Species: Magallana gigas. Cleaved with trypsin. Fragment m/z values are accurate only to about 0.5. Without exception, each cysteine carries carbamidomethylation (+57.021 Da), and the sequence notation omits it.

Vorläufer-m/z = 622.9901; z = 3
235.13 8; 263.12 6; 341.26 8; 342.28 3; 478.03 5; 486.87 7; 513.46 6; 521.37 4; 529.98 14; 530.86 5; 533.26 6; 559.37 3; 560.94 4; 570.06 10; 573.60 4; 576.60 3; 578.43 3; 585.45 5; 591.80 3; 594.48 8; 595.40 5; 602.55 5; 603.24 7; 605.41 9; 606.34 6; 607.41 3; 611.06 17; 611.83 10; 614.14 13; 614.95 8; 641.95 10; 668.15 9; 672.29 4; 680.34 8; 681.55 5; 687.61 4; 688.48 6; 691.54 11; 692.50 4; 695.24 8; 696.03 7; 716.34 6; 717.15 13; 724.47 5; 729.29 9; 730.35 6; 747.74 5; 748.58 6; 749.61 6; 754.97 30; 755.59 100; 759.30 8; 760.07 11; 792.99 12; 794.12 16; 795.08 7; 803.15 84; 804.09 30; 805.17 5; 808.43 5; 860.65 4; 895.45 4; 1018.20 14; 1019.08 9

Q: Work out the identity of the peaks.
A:
m/z 533.26: y(4)
m/z 680.34: y(5)
m/z 808.43: y(6)
m/z 895.45: y(7)
m/z 695.24: y(11)++
m/z 759.30: y(12)++
m/z 803.15: y(13)++
m/z 263.12: b(2)
m/z 486.87: b(8)++
m/z 594.48: b(10)++
m/z 668.15: b(11)++
m/z 724.47: b(12)++
m/z 794.12: y(13)-H2O++
m/z 235.13: a(2)

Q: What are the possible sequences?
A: DFSQRPQLSQFLCLK
Conf.: very high, 99%

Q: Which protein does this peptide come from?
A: Guanine nucleotide exchange factor VAV2 (CGI_10009400, K1S4B3), residues 61 to 75; number of other genes with the same peptide: 1.

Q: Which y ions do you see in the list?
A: y4, y5, y6, y7, y11, y12 and y13.

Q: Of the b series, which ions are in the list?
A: b2, b8, b10, b11 and b12.